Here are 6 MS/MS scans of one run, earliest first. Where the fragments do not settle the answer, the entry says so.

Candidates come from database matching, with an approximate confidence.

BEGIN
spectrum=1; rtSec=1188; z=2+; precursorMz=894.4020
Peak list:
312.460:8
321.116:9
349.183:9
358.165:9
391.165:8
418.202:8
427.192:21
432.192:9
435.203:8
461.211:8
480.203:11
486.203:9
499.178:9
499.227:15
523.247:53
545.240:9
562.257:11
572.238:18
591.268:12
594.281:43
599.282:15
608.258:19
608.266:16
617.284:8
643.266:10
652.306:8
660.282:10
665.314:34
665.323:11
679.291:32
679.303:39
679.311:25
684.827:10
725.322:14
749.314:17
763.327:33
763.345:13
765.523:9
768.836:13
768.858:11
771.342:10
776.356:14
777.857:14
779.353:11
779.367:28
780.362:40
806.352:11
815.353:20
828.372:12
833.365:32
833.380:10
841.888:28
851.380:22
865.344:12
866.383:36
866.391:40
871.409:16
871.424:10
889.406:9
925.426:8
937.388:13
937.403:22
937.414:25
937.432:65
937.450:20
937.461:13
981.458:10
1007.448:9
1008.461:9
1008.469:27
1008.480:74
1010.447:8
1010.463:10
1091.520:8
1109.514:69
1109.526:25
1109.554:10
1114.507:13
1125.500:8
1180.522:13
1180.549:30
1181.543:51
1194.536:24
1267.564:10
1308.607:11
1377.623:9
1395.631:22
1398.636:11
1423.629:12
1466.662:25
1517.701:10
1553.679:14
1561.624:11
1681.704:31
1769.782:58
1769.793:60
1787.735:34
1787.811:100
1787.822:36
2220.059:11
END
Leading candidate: AYSASQATAASNAASSSRS
How sure: 0.99
Modified residues: none; Calculated mass: 1786.8082 Da; From protein: Fibroin 2A (A0A8K1SRZ6); Termini: one end was not made by the enzyme
Peak identities: 1787.811 [prec]; 1109.514 [y12]; 937.432 [y10]; 523.247 [y5]; 594.281 [y6]; 866.391 [y9]; 780.362 [b8]; 679.303 [b7]; 763.327 [b8-NH3]; 1180.549 [y13]; 841.888 [b18(2+)]; 779.367 [y8]; 1008.469 [y11]; 1466.662 [y16]; 1194.536 [b13]; 851.380 [b9]; 1395.631 [y15]; 608.266 [b6]; 725.322 [y16-NH3(2+)]; 480.203 [b5]; 665.323 [y7]; 768.858 [y17-NH3(2+)]; 1308.607 [y14]; 833.380 [b9-H2O]; 349.183 [y3]; 1377.623 [y15-H2O]; 1091.520 [y12-H2O]; 418.202 [y4-H2O]

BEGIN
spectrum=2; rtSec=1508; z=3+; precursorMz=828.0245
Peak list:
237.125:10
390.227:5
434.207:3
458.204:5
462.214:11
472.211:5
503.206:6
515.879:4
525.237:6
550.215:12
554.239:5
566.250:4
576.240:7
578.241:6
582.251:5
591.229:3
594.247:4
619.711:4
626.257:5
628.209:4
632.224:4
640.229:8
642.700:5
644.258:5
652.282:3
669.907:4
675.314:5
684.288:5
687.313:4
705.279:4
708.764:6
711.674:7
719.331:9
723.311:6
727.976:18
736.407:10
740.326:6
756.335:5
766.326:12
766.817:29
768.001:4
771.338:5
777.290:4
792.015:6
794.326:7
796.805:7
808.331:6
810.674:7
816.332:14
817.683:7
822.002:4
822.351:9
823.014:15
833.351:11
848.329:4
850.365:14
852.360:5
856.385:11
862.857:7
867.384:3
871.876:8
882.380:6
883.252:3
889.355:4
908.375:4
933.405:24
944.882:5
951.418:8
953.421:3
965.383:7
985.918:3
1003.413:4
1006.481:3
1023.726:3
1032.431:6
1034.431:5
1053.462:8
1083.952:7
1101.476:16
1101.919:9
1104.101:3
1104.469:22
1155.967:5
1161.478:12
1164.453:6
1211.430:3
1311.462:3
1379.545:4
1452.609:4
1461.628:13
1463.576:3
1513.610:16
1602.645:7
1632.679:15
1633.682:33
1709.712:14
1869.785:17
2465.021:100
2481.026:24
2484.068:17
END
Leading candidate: TYNTNQQTPDSAGTM[Oxidation]TAM[Dioxidation]MSGVK
How sure: 0.15
Other candidates: TYNTNQQTPDSAGTM[Oxidation]TAMM[Dioxidation]SGVK [0.15]; TYNTNQQTPDSAGTMTAM[Oxidation]M[Dioxidation]SGVK [0.10]
The doubt is over which residue is modified.
Peak identities, taking the likeliest candidate: 933.405 [b8-H2O]; 1104.469 [y10]; 1513.610 [y15-H2O]; 1632.679 [y16]; 850.365 [b7]; 1709.712 [b16-H2O]; 1461.628 [b14-H2O]; 766.326 [y15(2+)]; 1161.478 [y11]; 833.351 [b7-NH3]; 856.385 [y8]; 237.125 [a2]; 822.351 [prec-NH3(3+)]; 871.876 [y17-H2O(2+)]; 951.418 [b8]; 576.240 [b5-H2O]; 808.331 [y16-NH3(2+)]; 684.288 [y6]; 390.227 [y4]; 472.211 [int TNQQ]; 566.250 [a5]; 705.279 [b6-NH3]; 822.002 [prec-H2O(3+)]; 1003.413 [y9]; 594.247 [b5]

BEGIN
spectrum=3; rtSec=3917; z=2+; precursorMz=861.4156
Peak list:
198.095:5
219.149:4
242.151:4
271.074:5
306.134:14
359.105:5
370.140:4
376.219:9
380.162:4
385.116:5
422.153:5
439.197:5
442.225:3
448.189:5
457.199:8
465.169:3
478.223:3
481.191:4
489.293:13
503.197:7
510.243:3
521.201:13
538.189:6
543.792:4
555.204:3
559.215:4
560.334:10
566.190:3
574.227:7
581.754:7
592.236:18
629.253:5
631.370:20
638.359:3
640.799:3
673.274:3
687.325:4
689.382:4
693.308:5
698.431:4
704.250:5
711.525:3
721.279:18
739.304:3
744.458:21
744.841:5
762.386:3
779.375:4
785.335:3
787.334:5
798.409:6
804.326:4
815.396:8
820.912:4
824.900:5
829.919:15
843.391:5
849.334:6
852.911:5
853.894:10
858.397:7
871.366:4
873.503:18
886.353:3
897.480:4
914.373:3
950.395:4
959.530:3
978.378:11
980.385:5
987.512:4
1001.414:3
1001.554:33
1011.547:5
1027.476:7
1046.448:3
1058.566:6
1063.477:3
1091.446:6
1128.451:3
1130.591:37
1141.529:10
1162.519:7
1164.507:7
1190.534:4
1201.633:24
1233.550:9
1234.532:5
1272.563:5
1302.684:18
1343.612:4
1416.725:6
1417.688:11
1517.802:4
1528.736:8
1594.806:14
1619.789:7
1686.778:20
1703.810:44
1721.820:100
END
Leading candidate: [Carbamidomethyl]-M[Oxidation]TNTAEQEIAALASAK
How sure: 0.85
Modified residues: carbamidomethylation on the N-terminus and oxidation on M1; Calculated mass: 1720.8302 Da
Peak identities: 1721.820 [prec]; 1130.591 [y11]; 1001.554 [y10]; 1201.633 [y12]; 744.458 [y8]; 631.370 [y7]; 592.236 [b5]; 873.503 [y9]; 1302.684 [y13]; 721.279 [b6]; 489.293 [y5]; 521.201 [b4]; 978.378 [b8]; 1417.688 [b13]; 560.334 [y6]; 376.219 [y4]; 1233.550 [b11]; 457.199 [b4-CH4SO]; 1162.519 [b10]; 503.197 [b4-H2O]; 574.227 [b5-H2O]; 849.334 [b7]; 1416.725 [y14]; 1091.446 [b9]; 704.250 [b6-NH3]; 852.911 [prec-NH3(2+)]; 1517.802 [y15]; 442.225 [int QEIA]; 785.335 [b7-CH4SO]

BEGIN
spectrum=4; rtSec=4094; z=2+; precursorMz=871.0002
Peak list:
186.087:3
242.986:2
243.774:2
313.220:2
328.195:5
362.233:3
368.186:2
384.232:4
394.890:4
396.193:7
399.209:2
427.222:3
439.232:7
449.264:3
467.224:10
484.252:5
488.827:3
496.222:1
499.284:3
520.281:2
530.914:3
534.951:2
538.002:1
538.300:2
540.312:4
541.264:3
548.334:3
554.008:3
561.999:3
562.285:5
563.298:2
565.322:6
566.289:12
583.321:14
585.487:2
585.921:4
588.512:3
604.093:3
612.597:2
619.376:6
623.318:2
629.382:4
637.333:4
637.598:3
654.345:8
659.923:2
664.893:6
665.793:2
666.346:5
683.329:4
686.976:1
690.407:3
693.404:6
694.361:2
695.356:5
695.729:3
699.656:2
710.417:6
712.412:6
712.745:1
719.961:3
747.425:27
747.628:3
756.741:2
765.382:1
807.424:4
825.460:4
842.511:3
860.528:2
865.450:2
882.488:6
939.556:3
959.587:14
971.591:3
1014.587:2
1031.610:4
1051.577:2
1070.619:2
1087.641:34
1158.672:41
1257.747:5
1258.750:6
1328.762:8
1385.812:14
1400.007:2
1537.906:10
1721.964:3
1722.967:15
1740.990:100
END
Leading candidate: [Carbamidomethyl]-GAGIGAVAGAVLGAAVSSKK
How sure: 0.45
Peak identities: 1740.990 [prec]; 1158.672 [y13]; 1087.641 [y12]; 747.425 [y8]; 1385.812 [y16]; 959.587 [y10]; 583.321 [b7]; 1537.906 [y18-H2O]; 654.345 [b8]; 1328.762 [y15]; 1258.750 [y14 isotope]; 664.893 [y15(2+)]; 619.376 [y6]; 693.404 [y16(2+)]; 1257.747 [y14]; 484.252 [b6]; 629.382 [y14(2+)]; 362.233 [y3]; 186.087 [b2]; 449.264 [y4]; 548.334 [y5]; 690.407 [y7]; 842.511 [y9-H2O]; 1051.577 [b13]; 860.528 [y9]; 1070.619 [y12-NH3]

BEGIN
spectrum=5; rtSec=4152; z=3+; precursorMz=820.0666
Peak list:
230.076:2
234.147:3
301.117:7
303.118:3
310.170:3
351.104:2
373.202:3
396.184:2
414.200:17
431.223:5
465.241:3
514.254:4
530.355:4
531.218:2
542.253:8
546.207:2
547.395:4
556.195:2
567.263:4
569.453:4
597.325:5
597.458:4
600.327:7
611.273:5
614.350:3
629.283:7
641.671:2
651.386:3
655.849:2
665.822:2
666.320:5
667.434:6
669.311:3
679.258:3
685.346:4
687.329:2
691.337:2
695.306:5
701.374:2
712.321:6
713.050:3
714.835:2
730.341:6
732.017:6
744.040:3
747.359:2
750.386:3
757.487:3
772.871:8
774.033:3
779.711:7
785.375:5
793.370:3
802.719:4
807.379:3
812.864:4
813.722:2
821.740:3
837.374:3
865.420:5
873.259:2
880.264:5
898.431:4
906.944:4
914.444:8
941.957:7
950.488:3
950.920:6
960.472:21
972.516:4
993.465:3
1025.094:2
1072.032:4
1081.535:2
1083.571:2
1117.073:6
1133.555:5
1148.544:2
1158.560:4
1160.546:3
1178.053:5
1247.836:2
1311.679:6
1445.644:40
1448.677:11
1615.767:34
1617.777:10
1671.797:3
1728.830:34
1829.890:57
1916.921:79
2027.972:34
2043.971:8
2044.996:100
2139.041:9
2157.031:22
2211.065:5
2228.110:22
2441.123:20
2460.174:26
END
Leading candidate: NDALQSTLAVN[Deamidated]GQTFHYYSLSK
How sure: 0.95
Modified residues: deamidation on N11; Calculated mass: 2457.1812 Da
Peak identities: 2044.996 [y18]; 1916.921 [y17]; 1829.890 [y16]; 1445.644 [y12]; 2027.972 [y18-NH3]; 1728.830 [y15]; 1615.767 [y14]; 414.200 [b4]; 772.871 [y13(2+)]; 542.253 [b5]; 914.444 [b9]; 629.283 [b6]; 301.117 [b3]; 712.321 [b7-H2O]; 730.341 [b7]; 2211.065 [y20-H2O]; 597.325 [y5]; 611.273 [b6-H2O]; 514.254 [y8-NH3(2+)]; 906.944 [y16-NH3(2+)]; 234.147 [y2]; 665.822 [y11(2+)]; 714.835 [y12-NH3(2+)]; 230.076 [b2]; 396.184 [b4-H2O]

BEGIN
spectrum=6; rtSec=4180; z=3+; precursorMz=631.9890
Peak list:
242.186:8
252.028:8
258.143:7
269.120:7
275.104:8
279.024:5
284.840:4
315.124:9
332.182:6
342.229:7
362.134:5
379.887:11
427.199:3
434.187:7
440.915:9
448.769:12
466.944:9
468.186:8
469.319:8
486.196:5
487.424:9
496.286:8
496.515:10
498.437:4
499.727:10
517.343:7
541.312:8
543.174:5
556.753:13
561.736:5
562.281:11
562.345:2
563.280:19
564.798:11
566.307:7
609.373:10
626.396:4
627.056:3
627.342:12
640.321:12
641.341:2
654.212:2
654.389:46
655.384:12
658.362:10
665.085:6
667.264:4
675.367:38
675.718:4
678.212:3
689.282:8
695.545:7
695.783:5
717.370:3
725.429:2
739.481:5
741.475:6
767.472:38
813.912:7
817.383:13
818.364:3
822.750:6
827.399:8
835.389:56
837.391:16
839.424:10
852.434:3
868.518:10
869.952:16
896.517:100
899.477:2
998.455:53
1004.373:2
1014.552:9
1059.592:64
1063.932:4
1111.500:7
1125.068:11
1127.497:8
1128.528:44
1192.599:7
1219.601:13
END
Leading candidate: [Carbamidomethyl]-VLRDLIEYC[Carbamidomethyl]LTEGQK
How sure: 0.55
Other candidates: VLRD[Carbamidomethyl]LIEYC[Carbamidomethyl]LTEGQK [0.10]
The doubt is over which residue is modified.
Peak identities, taking the likeliest candidate: 896.517 [b7]; 1059.592 [b8]; 835.389 [y7]; 998.455 [y8]; 654.389 [b5]; 767.472 [b6]; 675.367 [y6]; 1219.601 [b9]; 817.383 [y7-H2O]; 448.769 [b7(2+)]; 562.281 [y5]; 499.727 [y8(2+)]; 868.518 [a7]; 541.312 [b4]; 242.186 [a2]; 1127.497 [y9]; 258.143 [y2-NH3]; 739.481 [a6]; 626.396 [a5]; 818.364 [y7-NH3]; 717.370 [b11(2+)]

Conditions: Proteins were subjected to digestion with trypsin. Instrument of acquisition: timsTOF Pro.